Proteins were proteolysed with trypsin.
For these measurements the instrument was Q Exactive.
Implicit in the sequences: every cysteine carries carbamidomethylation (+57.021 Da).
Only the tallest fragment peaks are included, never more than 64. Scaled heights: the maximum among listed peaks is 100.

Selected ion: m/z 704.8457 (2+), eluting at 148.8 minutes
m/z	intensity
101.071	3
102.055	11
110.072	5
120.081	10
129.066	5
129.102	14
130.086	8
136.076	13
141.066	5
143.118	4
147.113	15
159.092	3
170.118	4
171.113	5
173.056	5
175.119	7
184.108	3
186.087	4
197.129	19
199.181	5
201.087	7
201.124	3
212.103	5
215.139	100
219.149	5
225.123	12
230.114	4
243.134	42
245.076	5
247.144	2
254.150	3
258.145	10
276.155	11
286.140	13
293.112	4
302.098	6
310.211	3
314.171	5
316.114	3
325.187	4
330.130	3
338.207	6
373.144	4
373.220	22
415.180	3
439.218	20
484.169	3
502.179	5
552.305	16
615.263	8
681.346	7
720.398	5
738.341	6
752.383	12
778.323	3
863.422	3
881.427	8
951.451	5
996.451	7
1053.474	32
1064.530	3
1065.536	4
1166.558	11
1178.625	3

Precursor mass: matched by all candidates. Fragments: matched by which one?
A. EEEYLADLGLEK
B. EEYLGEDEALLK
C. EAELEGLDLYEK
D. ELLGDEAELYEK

(D)

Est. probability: 99%
Peak annotations:
* 102.055 = a1
* 129.102 = y1-H2O
* 130.086 = y1-NH3
* 136.076 = immonium Y
* 143.118 = int. LG-CO
* 147.113 = y1
* 171.113 = int. LG
* 173.056 = int. GD
* 201.087 = int. EA
* 215.139 = a2
* 225.123 = b2-H2O
* 243.134 = b2
* 245.076 = int. DE
* 258.145 = y2-H2O
* 276.155 = y2
* 286.140 = int. LGD
* 293.112 = int. YE
* 302.098 = int. GDE
* 314.171 = int. AEL
* 316.114 = int. DEA
* 330.130 = int. EAE
* 338.207 = b3-H2O
* 415.180 = int. LGDE
* 439.218 = y3
* 552.305 = y4
* 681.346 = y5
* 752.383 = y6
* 863.422 = y7-H2O
* 881.427 = y7
* 996.451 = y8
* 1053.474 = y9
* 1166.558 = y10